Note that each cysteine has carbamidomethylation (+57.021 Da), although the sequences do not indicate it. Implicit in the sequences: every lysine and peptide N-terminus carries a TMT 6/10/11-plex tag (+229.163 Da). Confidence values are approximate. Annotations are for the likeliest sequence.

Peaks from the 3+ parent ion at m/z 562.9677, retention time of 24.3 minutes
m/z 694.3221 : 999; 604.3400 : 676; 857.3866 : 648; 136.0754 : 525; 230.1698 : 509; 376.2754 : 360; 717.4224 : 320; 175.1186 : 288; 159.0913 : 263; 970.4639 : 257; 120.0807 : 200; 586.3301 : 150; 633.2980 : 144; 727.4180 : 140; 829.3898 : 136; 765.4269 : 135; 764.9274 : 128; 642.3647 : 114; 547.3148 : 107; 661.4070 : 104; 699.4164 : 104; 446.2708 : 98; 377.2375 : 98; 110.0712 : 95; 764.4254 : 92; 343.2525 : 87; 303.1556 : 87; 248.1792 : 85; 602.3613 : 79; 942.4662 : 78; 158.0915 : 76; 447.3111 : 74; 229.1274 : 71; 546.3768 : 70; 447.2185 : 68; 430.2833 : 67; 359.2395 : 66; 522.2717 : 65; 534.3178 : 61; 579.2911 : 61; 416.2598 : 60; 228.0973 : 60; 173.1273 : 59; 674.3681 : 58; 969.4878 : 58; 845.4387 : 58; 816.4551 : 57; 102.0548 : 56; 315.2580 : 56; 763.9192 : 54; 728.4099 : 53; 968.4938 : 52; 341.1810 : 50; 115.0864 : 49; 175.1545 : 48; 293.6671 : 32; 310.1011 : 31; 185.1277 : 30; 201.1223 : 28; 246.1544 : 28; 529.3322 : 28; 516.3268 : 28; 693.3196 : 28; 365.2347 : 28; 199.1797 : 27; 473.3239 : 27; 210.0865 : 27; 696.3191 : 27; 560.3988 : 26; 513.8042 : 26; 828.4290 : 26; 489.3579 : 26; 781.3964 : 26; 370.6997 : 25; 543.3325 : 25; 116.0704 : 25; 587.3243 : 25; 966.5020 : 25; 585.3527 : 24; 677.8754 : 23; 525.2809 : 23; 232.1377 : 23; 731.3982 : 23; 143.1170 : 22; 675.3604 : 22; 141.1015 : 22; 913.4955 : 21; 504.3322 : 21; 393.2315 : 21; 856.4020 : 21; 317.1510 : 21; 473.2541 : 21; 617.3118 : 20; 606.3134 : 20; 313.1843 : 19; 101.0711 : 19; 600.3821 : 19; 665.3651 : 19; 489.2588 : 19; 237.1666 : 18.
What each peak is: 694.3221 is b4; 604.3400 is y6; 857.3866 is b5; 136.0754 is Imm-Y; 230.1698 is intact tag; 717.4224 is y7; 175.1186 is y1; 970.4639 is b6; 586.3301 is y6-H2O; 829.3898 is a5; 547.3148 is y5; 699.4164 is y7-H2O; 446.2708 is y4; 158.0915 is y1-NH3; 229.1274 is y2-NH3; 359.2395 is y3; 522.2717 is b2; 579.2911 is b3; 173.1273 is int. SI-CO; 102.0548 is Imm-E; 293.6671 is y6-H2O^2; 185.1277 is int. IA; 201.1223 is int. SI; 246.1544 is y2; 365.2347 is a1; 393.2315 is b1
Top candidate: YEGDYLLGTSIAR
Chance of being right: 0.99
Chemical formula: C73[13C]4H120N17[15N]O24
Monoisotopic mass: 1685.8827 Da
Share of listed intensity explained: 56%
Source protein: Argininosuccinate synthase (argG, A0A5P6NDI9)
Protein's organism: Qipengyuania flava
Precursor neutral mass: 1685.881 Da
Order not shown by the fragments: none

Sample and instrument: Origin (species): Qipengyuania flava. Cells lysed in 8 M urea with sonication, reduced, alkylated and digested with trypsin; TMT labelled; high-pH reversed-phase fractionation into 18 fractions; nanoLC-MS/MS on a Q Exactive Plus with an EASY-nLC 1000. Sample conditions: strain: 21-3; genome: CP032228; material: cells; genotype: wild type; medium: 2216E marine broth in artificial seawater. The digesting enzyme was trypsin. Fragmentation was carried out by HCD, with Q Exactive Plus as the instrument.